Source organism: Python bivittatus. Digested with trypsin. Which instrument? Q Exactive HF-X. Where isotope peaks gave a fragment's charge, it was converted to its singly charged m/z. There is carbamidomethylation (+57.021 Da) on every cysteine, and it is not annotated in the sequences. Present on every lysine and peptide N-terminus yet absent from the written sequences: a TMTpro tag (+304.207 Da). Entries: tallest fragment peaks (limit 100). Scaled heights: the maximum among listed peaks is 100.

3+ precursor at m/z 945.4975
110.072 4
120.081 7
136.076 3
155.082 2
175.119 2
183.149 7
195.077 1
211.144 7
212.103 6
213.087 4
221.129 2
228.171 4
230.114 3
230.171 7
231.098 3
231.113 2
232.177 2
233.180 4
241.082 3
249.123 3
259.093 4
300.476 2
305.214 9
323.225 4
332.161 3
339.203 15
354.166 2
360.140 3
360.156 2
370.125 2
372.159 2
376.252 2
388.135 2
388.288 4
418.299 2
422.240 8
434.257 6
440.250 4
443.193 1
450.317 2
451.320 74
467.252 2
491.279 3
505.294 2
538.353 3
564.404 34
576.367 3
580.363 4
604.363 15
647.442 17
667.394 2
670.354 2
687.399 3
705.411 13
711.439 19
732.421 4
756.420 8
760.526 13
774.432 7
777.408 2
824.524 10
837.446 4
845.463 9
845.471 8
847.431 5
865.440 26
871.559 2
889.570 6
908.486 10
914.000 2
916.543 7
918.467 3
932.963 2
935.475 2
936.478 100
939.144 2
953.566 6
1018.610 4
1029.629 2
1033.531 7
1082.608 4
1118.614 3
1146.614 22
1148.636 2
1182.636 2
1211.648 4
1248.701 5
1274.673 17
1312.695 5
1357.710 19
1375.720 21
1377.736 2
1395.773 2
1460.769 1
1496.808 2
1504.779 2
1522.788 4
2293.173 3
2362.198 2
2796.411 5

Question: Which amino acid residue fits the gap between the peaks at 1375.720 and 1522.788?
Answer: They sit 147.068 apart, and that matches phenylalanine (F) (residue mass 147.068).

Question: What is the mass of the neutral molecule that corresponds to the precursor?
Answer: Taking the proton mass 1.00728 off the m/z and then multiplying by 3 gives 2833.471 Da.

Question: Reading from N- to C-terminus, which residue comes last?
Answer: Lysine, symbol K.

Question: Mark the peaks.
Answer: 120.081 is imm(F) | 183.149 is internal-PL-CO | 211.144 is internal-PL | 212.103 is internal-QT-H2O | 213.087 is internal-TE-H2O | 221.129 is internal-TF-CO | 230.114 is internal-QT | 231.098 is internal-TE | 231.113 is internal-TF-H2O | 241.082 is internal-EE-H2O | 249.123 is internal-TF | 259.093 is internal-EE | 305.214 is cleaved tag | 339.203 is internal-PLQ | 360.140 is internal-TEE | 370.125 is internal-EEE-H2O | 388.135 is internal-EEE | 434.257 is b1 | 440.250 is internal-PLQT | 451.320 is y1 | 491.279 is b2 | 564.404 is y2 | 576.367 is a3 | 604.363 is b3 | 647.442 is y3-CH4SO | 687.399 is b4-H2O | 705.411 is b4 | 711.439 is y3 | 760.526 is y4-CH4SO | 824.524 is y4 | 837.446 is a5 | 847.431 is b5-H2O | 865.440 is b5 | 889.570 is y5-CH4SO | 908.486 is a6 | 918.467 is b6-H2O | 936.478 is b6 | 953.566 is y5 | 1018.610 is y6-CH4SO | 1033.531 is b7 | 1082.608 is y6 | 1118.614 is a8 | 1146.614 is b8 | 1211.648 is y7 | 1248.701 is y8-CH4SO | 1274.673 is b9 | 1312.695 is y8 | 1357.710 is b10-H2O | 1375.720 is b10 | 1395.773 is y9-CH4SO | 1496.808 is y10-CH4SO | 1504.779 is b11-H2O | 1522.788 is b11

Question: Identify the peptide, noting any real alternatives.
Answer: {"EGLTCAPLQTFTEEELM[Oxidation]IK": "99%"}

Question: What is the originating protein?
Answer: Short/branched chain specific acyl-CoA dehydrogenase, mitochondrial (ACADSB, A0A9F2PL75), residues 48 to 66.